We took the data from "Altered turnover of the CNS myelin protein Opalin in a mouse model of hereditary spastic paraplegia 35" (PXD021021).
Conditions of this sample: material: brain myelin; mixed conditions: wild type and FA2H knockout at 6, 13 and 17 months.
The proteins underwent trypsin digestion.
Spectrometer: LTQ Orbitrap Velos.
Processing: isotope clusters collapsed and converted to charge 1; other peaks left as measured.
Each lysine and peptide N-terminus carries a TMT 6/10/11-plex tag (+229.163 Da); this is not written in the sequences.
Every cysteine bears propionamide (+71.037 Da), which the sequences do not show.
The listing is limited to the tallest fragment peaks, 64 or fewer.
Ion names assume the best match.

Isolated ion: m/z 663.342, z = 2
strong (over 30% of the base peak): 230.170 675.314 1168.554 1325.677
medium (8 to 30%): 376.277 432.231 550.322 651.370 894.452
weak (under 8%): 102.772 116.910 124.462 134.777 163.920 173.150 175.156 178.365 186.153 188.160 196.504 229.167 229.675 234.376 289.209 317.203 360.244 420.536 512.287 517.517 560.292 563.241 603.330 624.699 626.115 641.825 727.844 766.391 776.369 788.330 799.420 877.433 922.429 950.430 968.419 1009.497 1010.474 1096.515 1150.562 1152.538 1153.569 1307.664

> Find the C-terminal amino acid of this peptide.
Lysine, K.

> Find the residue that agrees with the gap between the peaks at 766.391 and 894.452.
Spacing 128.061 -> glutamine (Q), residue mass 128.059.

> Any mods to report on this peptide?
No.

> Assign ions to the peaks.
mz,ion
376.277,y1 +K
550.322,y2 +C
651.370,y3 +T
766.391,y4 +D
894.452,y5 +Q
1009.497,y6 +D
317.203,b1 +S
432.231,b2 +D
560.292,b3 +Q
675.314,b4 +D
776.369,b5 +T
877.433,y5-NH3
289.209,a1
1325.677,parent
230.170,cleaved tag

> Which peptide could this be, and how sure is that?
SDQDTCK (confidence 99%)

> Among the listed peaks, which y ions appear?
y1, y2, y3, y4, y5 and y6.